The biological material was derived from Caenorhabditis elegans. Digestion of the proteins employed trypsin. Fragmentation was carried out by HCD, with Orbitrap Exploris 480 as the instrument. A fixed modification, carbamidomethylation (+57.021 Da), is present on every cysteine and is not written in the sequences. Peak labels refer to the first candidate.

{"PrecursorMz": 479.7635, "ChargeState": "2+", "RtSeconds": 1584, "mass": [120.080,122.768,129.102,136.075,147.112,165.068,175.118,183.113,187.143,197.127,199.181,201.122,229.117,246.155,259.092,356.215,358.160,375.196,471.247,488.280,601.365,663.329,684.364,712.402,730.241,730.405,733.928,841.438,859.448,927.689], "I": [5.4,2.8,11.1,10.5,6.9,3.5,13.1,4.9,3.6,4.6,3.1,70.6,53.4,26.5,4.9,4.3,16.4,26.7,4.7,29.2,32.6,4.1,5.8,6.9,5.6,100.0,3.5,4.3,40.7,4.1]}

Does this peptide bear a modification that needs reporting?
Negative.

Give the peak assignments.
175.118  y_1
246.155  y_2
375.196  y_3
488.280  y_4
601.365  y_5
730.405  y_6
859.448  y_7
229.117  b_2
358.160  b_3
471.247  b_4
712.402  y_6-H2O
841.438  y_7-H2O
201.122  a_2
259.092  internal EE
356.215  internal ELI

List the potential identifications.
VEELIEAR, probability 99%